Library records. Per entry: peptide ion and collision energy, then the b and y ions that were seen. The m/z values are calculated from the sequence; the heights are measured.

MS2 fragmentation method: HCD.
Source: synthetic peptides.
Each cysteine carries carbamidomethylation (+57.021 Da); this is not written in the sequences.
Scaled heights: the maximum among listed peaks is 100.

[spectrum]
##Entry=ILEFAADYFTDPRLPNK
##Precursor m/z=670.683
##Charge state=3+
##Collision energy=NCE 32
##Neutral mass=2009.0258
Product m/z | abundance (%) | assignment
:--- | :--- | :---
147.113 | 21 | y1
227.175 | 37 | b2
356.218 | 11 | b3
358.208 | 10 | y3
362.727 | 12 | y6²⁺
544.298 | 11 | y9²⁺
625.830 | 7 | y10²⁺
683.344 | 15 | y11²⁺
718.862 | 11 | y12²⁺
724.446 | 100 | y6
754.381 | 11 | y13²⁺
827.915 | 10 | y14²⁺
892.436 | 18 | y15²⁺
940.521 | 16 | y8
948.978 | 10 | y16²⁺
1087.589 | 14 | y9
1250.653 | 7 | y10

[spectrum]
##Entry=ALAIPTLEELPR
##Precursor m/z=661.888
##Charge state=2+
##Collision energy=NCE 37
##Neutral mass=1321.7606
Product m/z | abundance (%) | assignment
:--- | :--- | :---
175.119 | 2 | y1
185.128 | 53 | b2
256.166 | 59 | b3
272.172 | 6 | y2
369.250 | 1 | b4
378.716 | 1 | y6²⁺
385.256 | 7 | y3
477.766 | 7 | y8²⁺
514.298 | 7 | y4
643.341 | 6 | y5
756.425 | 9 | y6
857.473 | 9 | y7
954.525 | 100 | y8
1067.609 | 3 | y9
1138.647 | 6 | y10

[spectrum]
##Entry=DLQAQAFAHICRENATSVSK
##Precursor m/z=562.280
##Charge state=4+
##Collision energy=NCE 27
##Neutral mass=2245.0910
Product m/z | abundance (%) | assignment
:--- | :--- | :---
147.113 | 14 | y1
229.118 | 28 | b2
234.145 | 6 | y2
357.177 | 14 | b3
428.214 | 3 | b4
467.902 | 6 | y12³⁺
491.581 | 5 | y13³⁺
496.262 | 3 | y9²⁺
540.603 | 10 | y14³⁺
564.283 | 26 | y15³⁺
576.277 | 7 | y10²⁺
606.969 | 18 | y16³⁺
630.648 | 100 | y17³⁺
632.819 | 9 | y11²⁺
673.334 | 45 | y18³⁺
701.349 | 11 | y12²⁺
736.867 | 14 | y13²⁺
810.402 | 12 | y14²⁺
845.920 | 26 | y15²⁺
909.949 | 10 | y16²⁺

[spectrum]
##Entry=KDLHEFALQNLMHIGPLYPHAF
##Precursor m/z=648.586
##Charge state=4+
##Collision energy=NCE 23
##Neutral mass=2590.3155
Product m/z | abundance (%) | assignment
:--- | :--- | :---
166.086 | 100 | y1
237.123 | 19 | y2
312.161 | 26 | b5²⁺
385.695 | 43 | b6²⁺
421.214 | 86 | b7²⁺
422.721 | 32 | y7²⁺
471.235 | 43 | y4
477.756 | 88 | b8²⁺
494.272 | 29 | b4
507.774 | 20 | y9²⁺
526.601 | 57 | b13³⁺
541.785 | 63 | b9²⁺
546.613 | 20 | y14³⁺
564.296 | 30 | b14³⁺
576.303 | 14 | y10²⁺
583.303 | 46 | b15³⁺
584.308 | 34 | y15³⁺
598.807 | 36 | b10²⁺
641.824 | 40 | y11²⁺
653.349 | 23 | b17³⁺
655.349 | 28 | b11²⁺
657.010 | 18 | y17³⁺
698.366 | 38 | y12²⁺
720.869 | 13 | b12²⁺
745.710 | 13 | y19³⁺
755.387 | 99 | y13²⁺
783.405 | 16 | y20³⁺
785.740 | 16 | b20³⁺
789.398 | 45 | b13²⁺
819.417 | 88 | y14²⁺
821.747 | 22 | y21³⁺
841.420 | 43 | b7
844.435 | 24 | y7
874.451 | 31 | b15²⁺
875.958 | 53 | y15²⁺
901.457 | 50 | y8
911.477 | 23 | y16²⁺
979.519 | 19 | b17²⁺
985.011 | 15 | y17²⁺
1014.541 | 24 | y9

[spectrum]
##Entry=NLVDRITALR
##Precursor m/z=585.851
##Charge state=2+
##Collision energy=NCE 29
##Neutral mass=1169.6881
Product m/z | abundance (%) | assignment
:--- | :--- | :---
175.119 | 44 | y1
228.134 | 20 | b2
288.203 | 2 | y2
327.203 | 6 | b3
359.240 | 2 | y3
365.240 | 100 | y6²⁺
460.288 | 6 | y4
472.288 | 3 | y8²⁺
528.830 | 2 | y9²⁺
573.372 | 11 | y5
598.331 | 6 | b5
812.462 | 3 | b7
883.500 | 14 | b8
996.584 | 35 | b9

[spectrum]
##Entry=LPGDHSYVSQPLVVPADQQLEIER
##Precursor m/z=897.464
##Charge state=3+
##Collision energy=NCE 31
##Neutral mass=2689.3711
Product m/z | abundance (%) | assignment
:--- | :--- | :---
175.119 | 16 | y1
211.144 | 32 | b2
268.166 | 5 | b3
383.193 | 5 | b4
417.246 | 5 | y3
542.757 | 17 | b10²⁺
591.283 | 28 | b11²⁺
599.807 | 37 | y10²⁺
647.825 | 12 | b12²⁺
649.341 | 14 | y11²⁺
697.359 | 10 | b13²⁺
869.415 | 9 | b8
915.489 | 8 | y7
1030.516 | 8 | y8
1084.506 | 36 | b10
1101.553 | 17 | y9
1181.559 | 11 | b11
1198.606 | 100 | y10
1297.675 | 20 | y11
1396.743 | 9 | y12

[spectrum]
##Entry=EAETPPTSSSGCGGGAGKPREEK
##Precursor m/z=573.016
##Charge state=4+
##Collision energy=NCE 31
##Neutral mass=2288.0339
Product m/z | abundance (%) | assignment
:--- | :--- | :---
147.113 | 3 | y1
201.087 | 8 | b2
276.155 | 3 | y2
330.130 | 4 | b3
362.528 | 2 | y11³⁺
415.872 | 5 | y12³⁺
431.177 | 5 | b4
463.889 | 5 | y14³⁺
486.267 | 2 | y9²⁺
492.900 | 3 | y15³⁺
514.778 | 3 | y10²⁺
528.230 | 5 | b5
543.289 | 27 | y11²⁺
587.944 | 12 | y18³⁺
620.295 | 100 | y19³⁺
623.304 | 13 | y12²⁺
651.815 | 32 | y13²⁺
653.978 | 4 | y20³⁺
658.352 | 9 | y5
695.331 | 33 | y14²⁺
726.330 | 3 | b7
738.847 | 20 | y15²⁺
782.363 | 23 | y16²⁺
832.886 | 8 | y17²⁺
881.413 | 12 | y18²⁺
929.939 | 3 | y19²⁺

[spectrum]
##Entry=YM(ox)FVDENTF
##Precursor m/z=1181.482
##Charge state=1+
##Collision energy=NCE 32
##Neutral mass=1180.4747
Product m/z | abundance (%) | assignment
:--- | :--- | :---
166.086 | 1 | y1
311.106 | 100 | b2
381.177 | 1 | y3
458.174 | 59 | b3
557.243 | 7 | b4
625.246 | 1 | y5
672.270 | 5 | b5
801.312 | 2 | b6
915.355 | 1 | b7